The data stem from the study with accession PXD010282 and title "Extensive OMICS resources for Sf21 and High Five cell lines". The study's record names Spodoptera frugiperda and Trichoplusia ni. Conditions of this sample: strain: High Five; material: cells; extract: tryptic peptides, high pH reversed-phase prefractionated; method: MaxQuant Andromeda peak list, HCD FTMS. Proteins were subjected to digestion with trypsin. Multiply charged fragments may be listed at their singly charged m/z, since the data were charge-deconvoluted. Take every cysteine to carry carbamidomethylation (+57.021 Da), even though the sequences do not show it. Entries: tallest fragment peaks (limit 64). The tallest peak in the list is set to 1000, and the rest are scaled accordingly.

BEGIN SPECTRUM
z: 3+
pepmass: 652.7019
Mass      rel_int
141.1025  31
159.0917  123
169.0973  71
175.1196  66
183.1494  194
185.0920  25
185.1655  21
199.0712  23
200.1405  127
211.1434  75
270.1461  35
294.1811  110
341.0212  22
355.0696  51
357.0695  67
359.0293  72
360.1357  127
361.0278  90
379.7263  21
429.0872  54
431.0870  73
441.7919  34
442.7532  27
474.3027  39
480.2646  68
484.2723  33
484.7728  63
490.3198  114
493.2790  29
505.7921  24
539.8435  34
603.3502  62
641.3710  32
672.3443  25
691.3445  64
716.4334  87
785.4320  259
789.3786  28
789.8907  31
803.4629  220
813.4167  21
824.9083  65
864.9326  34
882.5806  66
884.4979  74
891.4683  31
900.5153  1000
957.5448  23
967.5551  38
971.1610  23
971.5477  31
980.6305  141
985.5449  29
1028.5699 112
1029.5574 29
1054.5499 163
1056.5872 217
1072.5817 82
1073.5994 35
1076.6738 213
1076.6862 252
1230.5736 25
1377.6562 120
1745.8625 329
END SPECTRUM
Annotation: y1+ +R = 175.1196 | y4+ +SLV = 474.3027 | y5+ +E = 603.3502 | y6+ +L = 716.4334 | y7+ +S = 803.4629 | y8+ +P = 900.5153 | y9+ +A = 971.5477 | b2+ +SP = 185.0920 | b6+ = 672.3443 | b7+ +L = 785.4320 | b8+ +V = 884.4979 | b8++ = 442.7532 | b9+ +T = 985.5449 | b9++ = 493.2790 | b10+ +A = 1056.5872 | b9-H2O++ = 484.2723 | int(PA-CO) = 141.1025 | int(PA) = 169.0973 | int(TAP) = 270.1461
Candidate peptides:
  SPYRPALVTAPSLESLVR [99%]
PTMs: none
Formula: C88H146N24O26
Theoretical neutral mass: 1955.0840 Da
Error: -0.1 ppm
Bonds covered: 11 of 17
Species: Trichoplusia ni